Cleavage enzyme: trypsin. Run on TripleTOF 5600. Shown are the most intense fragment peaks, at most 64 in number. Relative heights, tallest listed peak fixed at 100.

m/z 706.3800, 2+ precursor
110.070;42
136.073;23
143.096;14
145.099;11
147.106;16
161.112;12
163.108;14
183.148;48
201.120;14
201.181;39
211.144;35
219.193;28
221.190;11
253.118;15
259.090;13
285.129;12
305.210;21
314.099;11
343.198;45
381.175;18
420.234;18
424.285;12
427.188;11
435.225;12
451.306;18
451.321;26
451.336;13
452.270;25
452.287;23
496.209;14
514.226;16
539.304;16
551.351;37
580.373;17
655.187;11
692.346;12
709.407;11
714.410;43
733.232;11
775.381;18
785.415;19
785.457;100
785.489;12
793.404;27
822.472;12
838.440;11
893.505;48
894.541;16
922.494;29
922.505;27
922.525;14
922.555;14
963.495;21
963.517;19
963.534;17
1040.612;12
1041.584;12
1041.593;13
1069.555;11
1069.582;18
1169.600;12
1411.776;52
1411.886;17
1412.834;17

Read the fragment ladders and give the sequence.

The precursor is at m/z 706.3800, its charge is 2+, and its neutral mass is 1410.745 Da.

b series, read from the N-terminus, starting from a proton (1.007):
b1 452.287: +451.280 = F with the terminal +304.21
b2 551.351: +99.064 = V
b3 714.410: +163.059 = Y
b4 785.457: +71.047 = A
b5 922.505: +137.048 = H
b6 1069.582: +147.077 = F
Step from the last b ion to MH+ less water: 324.16 = a stretch of undetermined residues

Partial sequence: [iTRAQ8plex]-FVYAHF[gap 324.16].

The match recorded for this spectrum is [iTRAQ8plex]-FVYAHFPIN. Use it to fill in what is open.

PIN weighs 324.180, for the gap of 324.16.
Its calculated mass is 1410.760 Da, and the precursor gives 1410.745.

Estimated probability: 0.98
Annotated peaks: 110.070 H immonium, 136.073 Y immonium, 343.198 y3, 424.285 a1, 452.287 b1, 551.351 b2, 714.410 b3, 785.457 b4, 922.505 b5, 1041.584 a6, 1069.582 b6, 1411.776 parent